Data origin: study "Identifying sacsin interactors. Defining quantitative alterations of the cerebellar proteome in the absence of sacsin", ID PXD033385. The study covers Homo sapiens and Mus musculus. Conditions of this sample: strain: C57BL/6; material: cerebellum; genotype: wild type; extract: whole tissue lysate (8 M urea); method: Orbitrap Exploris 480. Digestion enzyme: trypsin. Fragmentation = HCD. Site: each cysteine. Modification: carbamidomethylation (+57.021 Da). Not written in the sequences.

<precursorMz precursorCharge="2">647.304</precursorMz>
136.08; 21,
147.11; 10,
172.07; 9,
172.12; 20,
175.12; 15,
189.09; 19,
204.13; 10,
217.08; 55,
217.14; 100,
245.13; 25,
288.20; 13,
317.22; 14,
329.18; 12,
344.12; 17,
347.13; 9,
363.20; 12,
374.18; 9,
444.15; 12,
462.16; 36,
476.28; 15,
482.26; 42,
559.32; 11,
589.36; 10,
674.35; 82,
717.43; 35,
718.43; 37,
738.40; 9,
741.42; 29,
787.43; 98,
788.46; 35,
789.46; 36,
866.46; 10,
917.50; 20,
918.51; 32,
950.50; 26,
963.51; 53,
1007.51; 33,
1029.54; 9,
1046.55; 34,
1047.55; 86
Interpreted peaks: y1 +R 175.12; y2 +L 288.20; y5 +AAE 559.32; y6 +S(fo) 674.35; y7 +I 787.43; y8 +Y 950.50; y9 +G 1007.51; b4 344.12; Y immonium 136.08
What it could be:
- DGNGYIS(fo)AAELR - 0.90
Elemental formula: C54H84N16O21
Theoretical neutral mass: 1292.5997 Da
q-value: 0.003
Measured neutral mass: 1292.593 Da